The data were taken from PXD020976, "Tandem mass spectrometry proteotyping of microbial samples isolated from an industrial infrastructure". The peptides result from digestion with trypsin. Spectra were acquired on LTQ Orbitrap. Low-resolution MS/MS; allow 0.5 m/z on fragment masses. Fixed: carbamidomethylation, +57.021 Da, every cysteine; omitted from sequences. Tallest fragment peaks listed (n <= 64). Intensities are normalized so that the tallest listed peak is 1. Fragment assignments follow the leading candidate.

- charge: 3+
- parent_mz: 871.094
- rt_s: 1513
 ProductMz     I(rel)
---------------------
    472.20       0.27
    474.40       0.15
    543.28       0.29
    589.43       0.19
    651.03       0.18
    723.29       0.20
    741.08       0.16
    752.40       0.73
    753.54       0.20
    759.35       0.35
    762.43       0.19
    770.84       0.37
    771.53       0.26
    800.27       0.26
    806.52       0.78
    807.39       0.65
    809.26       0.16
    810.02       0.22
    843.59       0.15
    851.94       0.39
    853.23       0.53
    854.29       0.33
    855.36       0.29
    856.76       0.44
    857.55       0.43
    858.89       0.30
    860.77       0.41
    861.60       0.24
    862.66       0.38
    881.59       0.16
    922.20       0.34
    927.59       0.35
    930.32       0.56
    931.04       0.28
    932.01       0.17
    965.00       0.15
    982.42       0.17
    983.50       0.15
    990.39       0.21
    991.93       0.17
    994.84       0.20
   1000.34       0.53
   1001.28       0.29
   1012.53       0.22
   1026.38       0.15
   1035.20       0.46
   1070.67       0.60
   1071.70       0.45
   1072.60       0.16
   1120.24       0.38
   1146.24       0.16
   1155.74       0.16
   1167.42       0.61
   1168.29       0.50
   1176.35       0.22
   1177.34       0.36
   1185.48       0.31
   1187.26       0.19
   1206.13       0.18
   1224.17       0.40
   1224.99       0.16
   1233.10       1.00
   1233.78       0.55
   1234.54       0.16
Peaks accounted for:
b23^2 1233.10
y14^2 806.52
y6 752.40
y19^2 1070.67
b18^2 930.32
b10 1000.34
y18^2 1035.20
b21^2 1120.24
y13^2 770.84
b8 759.35
b12 1185.48
b6 543.28
b10 13C 1001.28
b5 472.20
y6 13C 753.54
y5 589.43
y22^2 1206.13
b13^2 651.03
y17^2 991.93
b10-H2O or y17-H2O^2 982.42
y21^2 1155.74
y7 881.59
b16^2 809.26
y4 474.40
Sequence: SLTGIASELQANDSDDIEYDTILK (confident, 99%)
Modifications: none
Explained intensity: 42%
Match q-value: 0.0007